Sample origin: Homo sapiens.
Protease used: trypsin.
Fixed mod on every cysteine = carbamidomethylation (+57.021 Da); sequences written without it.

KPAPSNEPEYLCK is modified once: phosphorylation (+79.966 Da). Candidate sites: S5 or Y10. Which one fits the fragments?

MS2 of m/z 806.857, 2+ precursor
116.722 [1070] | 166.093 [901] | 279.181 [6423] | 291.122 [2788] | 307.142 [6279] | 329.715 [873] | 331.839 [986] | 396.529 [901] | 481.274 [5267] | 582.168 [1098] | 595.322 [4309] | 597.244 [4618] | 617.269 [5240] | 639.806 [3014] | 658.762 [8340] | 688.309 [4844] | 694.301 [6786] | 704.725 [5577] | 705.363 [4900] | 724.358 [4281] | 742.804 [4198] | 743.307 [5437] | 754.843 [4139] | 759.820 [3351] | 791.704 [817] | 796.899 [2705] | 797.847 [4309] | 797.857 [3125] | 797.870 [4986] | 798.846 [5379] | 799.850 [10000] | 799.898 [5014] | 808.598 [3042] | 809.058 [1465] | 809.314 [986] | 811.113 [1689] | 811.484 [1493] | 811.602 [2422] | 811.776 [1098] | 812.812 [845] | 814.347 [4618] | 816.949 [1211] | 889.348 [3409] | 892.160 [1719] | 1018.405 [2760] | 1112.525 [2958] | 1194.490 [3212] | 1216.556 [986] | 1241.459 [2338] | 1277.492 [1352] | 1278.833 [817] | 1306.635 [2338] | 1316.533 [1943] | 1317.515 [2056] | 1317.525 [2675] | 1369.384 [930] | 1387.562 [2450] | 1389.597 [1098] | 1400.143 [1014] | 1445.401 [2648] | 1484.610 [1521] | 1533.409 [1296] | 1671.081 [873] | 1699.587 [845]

The site is Y10, that is, KPAPSNEPEY(+79.97)LCK. Agreement with b(5) at 481.274, b(6) at 595.322 and b(7) at 724.358 is found for Y10 but not for S5.

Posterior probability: 0.99
Peak assignments: y(10)++ (658.762), b(3)-H2O (279.181), y(2) (307.142), y(12)++ iso1 (743.307), b(5) (481.274), b(10)++ (597.244), b(6) (595.322), precursor-H2O++ (797.847), b(7) (724.358), y(12)++ (742.804), y(6) (889.348), y(7) (1018.405), y(10) iso1 (1317.525), y(11) (1387.562), y(10) (1316.533), y(12) (1484.610)